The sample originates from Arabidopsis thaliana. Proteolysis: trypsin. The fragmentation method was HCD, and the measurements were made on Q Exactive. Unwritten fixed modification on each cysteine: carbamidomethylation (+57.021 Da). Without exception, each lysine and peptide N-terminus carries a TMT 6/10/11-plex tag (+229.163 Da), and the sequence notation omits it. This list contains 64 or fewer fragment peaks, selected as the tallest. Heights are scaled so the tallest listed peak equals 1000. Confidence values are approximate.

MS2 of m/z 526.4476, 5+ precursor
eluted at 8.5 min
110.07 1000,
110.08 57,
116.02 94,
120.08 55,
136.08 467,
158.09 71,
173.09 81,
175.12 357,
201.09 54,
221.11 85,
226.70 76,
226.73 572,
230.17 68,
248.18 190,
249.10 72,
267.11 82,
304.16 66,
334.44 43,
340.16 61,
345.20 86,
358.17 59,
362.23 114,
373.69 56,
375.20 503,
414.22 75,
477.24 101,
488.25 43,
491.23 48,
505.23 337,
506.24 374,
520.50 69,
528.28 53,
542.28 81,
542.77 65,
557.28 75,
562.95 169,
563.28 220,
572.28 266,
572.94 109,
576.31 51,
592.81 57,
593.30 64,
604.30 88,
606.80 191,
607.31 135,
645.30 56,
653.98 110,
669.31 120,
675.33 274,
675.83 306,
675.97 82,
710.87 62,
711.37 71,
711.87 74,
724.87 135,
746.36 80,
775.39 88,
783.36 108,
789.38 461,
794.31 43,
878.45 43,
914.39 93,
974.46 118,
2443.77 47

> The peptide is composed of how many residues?
Its length is 19 residues.

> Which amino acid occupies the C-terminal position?
It is arginine (R).

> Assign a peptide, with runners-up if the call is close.
DCVPPREEHVEHMNYMAER
Confidence: almost certain, 99%

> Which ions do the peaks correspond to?
imm. H at 110.07, imm. Y at 136.08, y1-NH3 at 158.09, int. AE-CO at 173.09, y1 at 175.12, int. AE at 201.09, cleaved tag at 230.17, int. EH-H2O at 249.10, int. EH at 267.11, y2 at 304.16, b1 at 345.20, y3-NH3 at 358.17, y3 at 375.20, a2 at 477.24, b2 at 505.23, y4 at 506.24, b7^2 at 542.28, b7^2 isotope at 542.77, b12^3 at 572.28, a3 at 576.31, b3 at 604.30, b8^2 at 606.80, b8^2 isotope at 607.31, b14^3 at 653.98, y5 at 669.31, b9^2 at 675.33, b9^2 isotope at 675.83, b10^2 at 724.87, int. PPREEH at 746.36, y6 at 783.36, b11^2 at 789.38, y7 at 914.39

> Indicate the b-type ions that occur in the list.
b1, b2, b3, b7, b8, b9, b10, b11, b12 and b14.

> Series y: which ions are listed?
y1, y2, y3, y4, y5, y6 and y7.

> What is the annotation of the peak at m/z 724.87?
What appears at m/z 724.87 is b10^2, namely the first 10 residues (DCVPPREEHV), charge 2+.